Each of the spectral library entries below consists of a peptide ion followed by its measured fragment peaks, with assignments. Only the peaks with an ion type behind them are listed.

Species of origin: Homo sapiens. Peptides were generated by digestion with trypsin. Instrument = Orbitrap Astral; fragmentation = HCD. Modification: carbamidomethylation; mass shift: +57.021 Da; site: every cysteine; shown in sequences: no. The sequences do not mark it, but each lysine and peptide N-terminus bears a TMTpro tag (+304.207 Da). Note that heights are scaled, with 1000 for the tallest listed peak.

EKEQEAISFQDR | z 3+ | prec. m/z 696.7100
```
175.119, 1000 [y1]
662.368, 631 [b6²⁺]
626.852, 529 [b5²⁺]
498.302, 410 [b3²⁺]
836.434, 340 [y7]
1093.527, 248 [y9]
718.921, 234 [b7²⁺]
652.307, 197 [y5]
690.702, 180 [parent-H2O³⁺]
433.780, 170 [b2²⁺]
```
Confidence in the match: confident

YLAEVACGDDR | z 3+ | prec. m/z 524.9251
```
781.442, 1000 [b4]
693.262, 805 [y6]
581.362, 732 [b2]
652.399, 686 [b3]
622.224, 682 [y5]
290.146, 648 [y2]
468.278, 610 [b1]
175.119, 385 [y1]
462.194, 320 [y4]
792.331, 244 [y7]
753.447, 132 [a4]
440.283, 129 [a1]
201.087, 112 [int AE]
605.199, 101 [y5-NH3]
311.614, 88 [y5²⁺]
553.365, 77 [a2]
880.511, 76 [b5]
624.405, 68 [a3]
333.085, 63 [int CGD]
921.373, 62 [y8]
232.074, 59 [int AC]
951.548, 57 [b6]
305.213, 55 [intact tag]
302.609, 52 [y5-H2O²⁺]
405.173, 50 [y3]
112.087, 47 [R-NH3 immonium]
445.167, 43 [y4-NH3]
448.112, 39 [int CGDD]
158.092, 38 [y1-NH3]
```
Confidence in the match: confident